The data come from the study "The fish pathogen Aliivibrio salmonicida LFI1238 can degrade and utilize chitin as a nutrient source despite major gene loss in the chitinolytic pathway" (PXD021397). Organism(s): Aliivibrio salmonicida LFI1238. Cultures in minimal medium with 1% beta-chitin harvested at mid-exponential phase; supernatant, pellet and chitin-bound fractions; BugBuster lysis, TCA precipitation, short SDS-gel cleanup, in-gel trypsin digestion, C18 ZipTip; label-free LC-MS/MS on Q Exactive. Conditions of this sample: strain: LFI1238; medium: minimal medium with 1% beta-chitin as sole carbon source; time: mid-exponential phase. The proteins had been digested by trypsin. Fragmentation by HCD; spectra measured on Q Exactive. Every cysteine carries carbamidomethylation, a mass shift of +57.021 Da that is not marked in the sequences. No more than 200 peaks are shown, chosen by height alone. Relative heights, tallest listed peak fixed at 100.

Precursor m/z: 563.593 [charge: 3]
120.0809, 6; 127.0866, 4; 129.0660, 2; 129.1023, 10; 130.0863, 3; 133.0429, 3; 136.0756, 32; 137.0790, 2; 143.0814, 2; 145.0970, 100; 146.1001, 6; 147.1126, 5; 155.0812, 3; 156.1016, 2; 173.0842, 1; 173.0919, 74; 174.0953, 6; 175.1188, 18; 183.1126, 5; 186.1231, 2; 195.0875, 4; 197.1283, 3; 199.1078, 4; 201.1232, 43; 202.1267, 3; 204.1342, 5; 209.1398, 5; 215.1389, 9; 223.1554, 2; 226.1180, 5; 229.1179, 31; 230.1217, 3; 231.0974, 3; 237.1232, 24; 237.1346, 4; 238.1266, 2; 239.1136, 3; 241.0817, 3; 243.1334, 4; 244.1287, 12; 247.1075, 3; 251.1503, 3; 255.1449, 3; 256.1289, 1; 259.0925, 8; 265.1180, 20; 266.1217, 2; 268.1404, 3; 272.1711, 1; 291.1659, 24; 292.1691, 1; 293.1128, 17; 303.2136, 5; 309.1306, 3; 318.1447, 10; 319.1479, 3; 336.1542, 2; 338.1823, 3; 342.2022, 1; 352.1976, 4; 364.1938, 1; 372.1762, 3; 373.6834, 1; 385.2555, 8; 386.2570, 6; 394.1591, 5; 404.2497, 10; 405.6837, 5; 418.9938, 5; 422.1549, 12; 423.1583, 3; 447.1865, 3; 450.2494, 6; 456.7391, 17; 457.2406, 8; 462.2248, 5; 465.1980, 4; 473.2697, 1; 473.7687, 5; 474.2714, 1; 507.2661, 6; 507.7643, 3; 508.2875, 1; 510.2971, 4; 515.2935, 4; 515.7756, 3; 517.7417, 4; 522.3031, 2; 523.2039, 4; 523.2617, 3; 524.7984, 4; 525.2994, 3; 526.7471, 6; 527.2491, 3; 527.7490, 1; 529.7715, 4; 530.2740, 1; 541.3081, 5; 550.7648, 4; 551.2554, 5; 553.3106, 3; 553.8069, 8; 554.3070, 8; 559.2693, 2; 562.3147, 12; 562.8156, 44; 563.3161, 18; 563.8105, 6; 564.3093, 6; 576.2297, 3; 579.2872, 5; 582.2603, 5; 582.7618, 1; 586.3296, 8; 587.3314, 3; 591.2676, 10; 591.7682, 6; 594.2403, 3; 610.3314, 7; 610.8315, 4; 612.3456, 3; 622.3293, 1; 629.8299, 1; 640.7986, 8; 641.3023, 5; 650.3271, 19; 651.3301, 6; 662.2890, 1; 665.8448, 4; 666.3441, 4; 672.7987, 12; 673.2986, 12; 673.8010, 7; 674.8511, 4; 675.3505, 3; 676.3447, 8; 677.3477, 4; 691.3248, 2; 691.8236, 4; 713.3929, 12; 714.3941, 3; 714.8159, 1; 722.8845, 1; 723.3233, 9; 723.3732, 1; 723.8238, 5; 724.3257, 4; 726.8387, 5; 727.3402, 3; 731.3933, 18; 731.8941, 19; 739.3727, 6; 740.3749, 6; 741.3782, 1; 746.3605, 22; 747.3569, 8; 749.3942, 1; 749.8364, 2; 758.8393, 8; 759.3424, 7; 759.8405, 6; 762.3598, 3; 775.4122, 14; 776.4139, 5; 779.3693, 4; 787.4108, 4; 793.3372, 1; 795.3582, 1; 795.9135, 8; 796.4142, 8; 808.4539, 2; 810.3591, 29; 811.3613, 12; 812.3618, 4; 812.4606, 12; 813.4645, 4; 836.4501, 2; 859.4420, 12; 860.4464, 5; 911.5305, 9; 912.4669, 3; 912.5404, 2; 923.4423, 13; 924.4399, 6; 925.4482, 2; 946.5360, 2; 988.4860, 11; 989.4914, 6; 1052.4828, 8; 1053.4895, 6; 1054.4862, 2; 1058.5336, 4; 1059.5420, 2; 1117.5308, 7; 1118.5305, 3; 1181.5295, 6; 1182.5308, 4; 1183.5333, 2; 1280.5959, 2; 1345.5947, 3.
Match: TAATYEEICAEM[Oxidation]KR
Match probability: 99%
PTMs: oxidation on M12
Theoretical neutral mass: 1687.7546 Da
Explained intensity: 48%
Backbone bonds with an ion: 12 of 13
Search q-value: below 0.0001
From protein: Glyceraldehyde-3-phosphate dehydrogenase (gap, B6ENP0)
Protein positions: 248-261
Precursor neutral mass: 1687.757 Da
Identified fragments: 175.1188 [y1], 303.2136 [y2], 450.2494 [y3], 579.2872 [y4], 650.3271 [y5], 810.3591 [y6], 405.6837 [y6^2], 923.4423 [y7], 462.2248 [y7^2], 1052.4828 [y8], 526.7471 [y8^2], 1181.5295 [y9], 591.2676 [y9^2], 672.7987 [y10^2], 723.3233 [y11^2], 758.8393 [y12^2], 173.0919 [b2], 244.1287 [b3], 515.2935 [y4-CH4SO], 586.3296 [y5-CH4SO], 746.3605 [y6-CH4SO], 793.3372 [y6-NH3], 373.6834 [y6-CH4SO^2], 859.4420 [y7-CH4SO], 988.4860 [y8-CH4SO], 517.7417 [y8-H2O^2], 1117.5308 [y9-CH4SO], 559.2693 [y9-CH4SO^2], 582.2603 [y9-H2O^2], 1280.5959 [y10-CH4SO], 640.7986 [y10-CH4SO^2], 691.3248 [y11-CH4SO^2], 714.8159 [y11-NH3^2], 726.8387 [y12-CH4SO^2], 749.8364 [y12-H2O^2], 155.0812 [b2-H2O], 226.1180 [b3-H2O], 145.0970 [a2], 318.1447 [int(ATY-H2O)], 336.1542 [int(ATY)], 372.1762 [int(EEI)], 394.1591 [int(TYE)], 422.1549 [int(YEE)], 465.1980 [int(ATYE)], 523.2039 [int(TYEE)], 133.0429 [immonium C(cam)], 136.0756 [immonium Y], 137.0790 [immonium Y 13C], 146.1001 [a2 13C], 174.0953 [b2 13C], 319.1479 [int(ATY-H2O) 13C], 423.1583 [int(YEE) 13C], 527.2491 [y8^2 13C], 527.7490 [y8^2 13C2], 582.7618 [y9-H2O^2 13C], 587.3314 [y5-CH4SO 13C], 591.7682 [y9^2 13C], 641.3023 [y10-CH4SO^2 13C], 651.3301 [y5 13C], 673.2986 [y10^2 13C], 673.8010 [y10^2 13C2], 723.8238 [y11^2 13C], 724.3257 [y11^2 13C2], 727.3402 [y12-CH4SO^2 13C], 747.3569 [y6-CH4SO 13C], 759.3424 [y12^2 13C], 759.8405 [y12^2 13C2], 811.3613 [y6 13C], 812.3618 [y6 13C2], 860.4464 [y7-CH4SO 13C], 924.4399 [y7 13C], 925.4482 [y7 13C2], 989.4914 [y8-CH4SO 13C], 1053.4895 [y8 13C], 1054.4862 [y8 13C2], 1118.5305 [y9-CH4SO 13C], 1182.5308 [y9 13C], 1183.5333 [y9 13C2]
Further peaks fit a co-eluting peptide: VELENGHVVTAHISGK, charge 3, m/z 563.97; its peaks: 147.1126 [y1], 204.1342 [y2], 229.1179 [b2], 291.1659 [y3], 342.2022 [b3], 404.2497 [y4], 541.3081 [y5], 612.3456 [y6], 713.3929 [y7], 779.3693 [b7], 812.4606 [y8], 911.5305 [y9]